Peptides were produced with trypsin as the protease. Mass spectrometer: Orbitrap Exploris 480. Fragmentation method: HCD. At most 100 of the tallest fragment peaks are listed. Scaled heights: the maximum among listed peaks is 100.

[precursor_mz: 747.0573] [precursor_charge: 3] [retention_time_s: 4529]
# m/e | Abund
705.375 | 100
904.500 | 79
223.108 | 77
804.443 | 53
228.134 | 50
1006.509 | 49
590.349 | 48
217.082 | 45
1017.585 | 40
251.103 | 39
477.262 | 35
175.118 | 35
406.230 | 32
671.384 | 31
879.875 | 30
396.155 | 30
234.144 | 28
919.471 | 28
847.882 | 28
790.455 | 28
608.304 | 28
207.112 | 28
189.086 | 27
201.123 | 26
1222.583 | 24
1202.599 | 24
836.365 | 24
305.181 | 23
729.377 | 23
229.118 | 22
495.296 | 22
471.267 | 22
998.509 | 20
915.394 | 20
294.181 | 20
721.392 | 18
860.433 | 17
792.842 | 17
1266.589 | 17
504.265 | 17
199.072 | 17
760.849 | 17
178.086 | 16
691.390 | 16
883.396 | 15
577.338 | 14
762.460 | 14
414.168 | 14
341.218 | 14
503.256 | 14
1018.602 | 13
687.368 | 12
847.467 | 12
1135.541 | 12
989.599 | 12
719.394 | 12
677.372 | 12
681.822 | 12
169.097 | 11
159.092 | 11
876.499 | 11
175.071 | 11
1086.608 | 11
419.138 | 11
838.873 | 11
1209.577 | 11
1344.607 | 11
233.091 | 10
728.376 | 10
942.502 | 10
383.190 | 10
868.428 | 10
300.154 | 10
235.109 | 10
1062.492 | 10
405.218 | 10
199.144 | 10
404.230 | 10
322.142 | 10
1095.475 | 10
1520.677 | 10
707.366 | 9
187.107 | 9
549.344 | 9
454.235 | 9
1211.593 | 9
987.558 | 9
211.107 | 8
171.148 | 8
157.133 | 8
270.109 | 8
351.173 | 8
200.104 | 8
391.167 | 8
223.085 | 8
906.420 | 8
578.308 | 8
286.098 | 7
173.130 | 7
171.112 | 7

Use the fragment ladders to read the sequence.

From precursor m/z 747.0573 and charge 3+, the neutral mass comes to 2238.150 Da.

Take water plus a proton (19.018) as the start and read the y series from the C-terminus:
y2 234.144: +215.126 = possibly K + S
y3 305.181: +71.037 = A
y4 406.230: +101.049 = T
y5 477.262: +71.032 = A
y6 590.349: +113.087 = L/I
y7 705.375: +115.026 = possibly D
y8 804.443: +99.068 = V
y9 919.471: +115.028 = D
y10 1006.509: +87.038 = S
y11 1135.541: +129.032 = E
y12 1222.583: +87.042 = S
What remains between the final y ion and the whole peptide (MH+)? 1016.57 = an unread stretch

b ladder (N-terminus first), start = proton (1.007):
b2 228.134: +227.127 = possibly A + R, or L/I + N, or Q + V
b3 341.218: +113.084 = L/I
b5 577.338: +236.120 = possibly H + V
b? 691.390: +114.052 = possibly N, or G + G
b? 790.455: +99.065 = V
b? 847.467: +57.012 = G
b? 904.500: +57.033 = G
b? 1017.585: +113.085 = L/I

That gives <227.127>L<236.120><114.052>VGGLSESDV<115.026>LATA<215.126>; these steps do not settle the rest. Each L may be isoleucine.

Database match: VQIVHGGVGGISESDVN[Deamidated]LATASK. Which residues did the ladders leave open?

227.127 Da is VQ, whose residues add up to 227.127.
236.120 Da is VH, whose residues add up to 236.127.
114.052 Da is GG, whose residues add up to 114.043.
115.026 Da is N[Deamidated], whose residues add up to 115.027.
215.126 Da is SK, whose residues add up to 215.127.
Calculated mass 2238.149 Da; observed 2238.150 Da.

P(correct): 0.99
Fragment matches:
b(2)-NH3 211.107
b(2) 228.134
y(2) 234.144
int N[Deamidated]LA 300.154
y(3) 305.181
b(3) 341.218
y(4) 406.230
int SESD 419.138
y(5) 477.262
b(5) 577.338
y(6) 590.349
y(7)-H2O 687.368
b(7) 691.390
y(7) 705.375
a(8) 762.460
b(8) 790.455
y(8) 804.443
b(9) 847.467
a(10) 876.499
b(10) 904.500
y(9) 919.471
y(10) 1006.509
b(11) 1017.585
b(12)-H2O 1086.608
y(11) 1135.541
y(12) 1222.583